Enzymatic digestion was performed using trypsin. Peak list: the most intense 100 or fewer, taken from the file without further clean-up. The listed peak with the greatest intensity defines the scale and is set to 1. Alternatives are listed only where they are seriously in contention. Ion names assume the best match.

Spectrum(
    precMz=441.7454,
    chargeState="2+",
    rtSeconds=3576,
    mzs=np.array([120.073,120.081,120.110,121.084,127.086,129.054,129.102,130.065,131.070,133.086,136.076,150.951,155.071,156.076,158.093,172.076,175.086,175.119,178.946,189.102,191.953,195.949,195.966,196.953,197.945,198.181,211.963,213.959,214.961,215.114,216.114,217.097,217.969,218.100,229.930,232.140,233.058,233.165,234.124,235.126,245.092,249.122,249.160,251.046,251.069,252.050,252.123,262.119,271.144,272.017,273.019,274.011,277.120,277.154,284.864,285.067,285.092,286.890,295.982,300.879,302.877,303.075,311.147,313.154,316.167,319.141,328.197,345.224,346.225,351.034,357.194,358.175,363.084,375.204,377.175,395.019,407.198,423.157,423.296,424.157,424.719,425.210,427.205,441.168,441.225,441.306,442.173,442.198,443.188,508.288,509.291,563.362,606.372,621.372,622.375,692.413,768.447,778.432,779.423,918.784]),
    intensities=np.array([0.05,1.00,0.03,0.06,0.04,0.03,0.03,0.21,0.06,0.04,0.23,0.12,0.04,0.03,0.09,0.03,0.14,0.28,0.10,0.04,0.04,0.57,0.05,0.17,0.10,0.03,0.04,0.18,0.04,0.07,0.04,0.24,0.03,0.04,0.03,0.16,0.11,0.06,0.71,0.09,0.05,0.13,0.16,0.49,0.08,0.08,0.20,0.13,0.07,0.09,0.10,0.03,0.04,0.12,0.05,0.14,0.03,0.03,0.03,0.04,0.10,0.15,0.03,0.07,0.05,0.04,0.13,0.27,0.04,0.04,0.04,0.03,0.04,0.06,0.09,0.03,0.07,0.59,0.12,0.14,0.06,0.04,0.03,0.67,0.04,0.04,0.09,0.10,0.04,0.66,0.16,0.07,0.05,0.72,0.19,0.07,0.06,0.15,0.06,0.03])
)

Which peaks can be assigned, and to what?
m/z 120.081: immonium F
m/z 121.084: immonium F 13C
m/z 136.076: immonium Y
m/z 158.093: y1-NH3
m/z 175.119: y1
m/z 215.114: y2-NH3
m/z 232.140: y2
m/z 234.124: a2
m/z 235.126: a2 13C
m/z 245.092: b2-NH3
m/z 249.160: internal LY-CO
m/z 262.119: b2
m/z 277.154: internal LY
m/z 328.197: y3-NH3
m/z 345.224: y3
m/z 346.225: y3 13C
m/z 357.194: b3-H2O
m/z 358.175: b3-NH3
m/z 375.204: b3
m/z 508.288: y4
m/z 509.291: y4 13C
m/z 621.372: y5
m/z 622.375: y5 13C
m/z 768.447: y6

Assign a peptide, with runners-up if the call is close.
1. NFLYLGR, secure

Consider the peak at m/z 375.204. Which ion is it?
m/z 375.204 represents b3, namely the first 3 residues (NFL), charge 1+.

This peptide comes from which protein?
Glutamine--fructose-6-phosphate aminotransferase [isomerizing] (glmS, A0A918UUQ3, Echinicola pacifica), residues 471 to 477.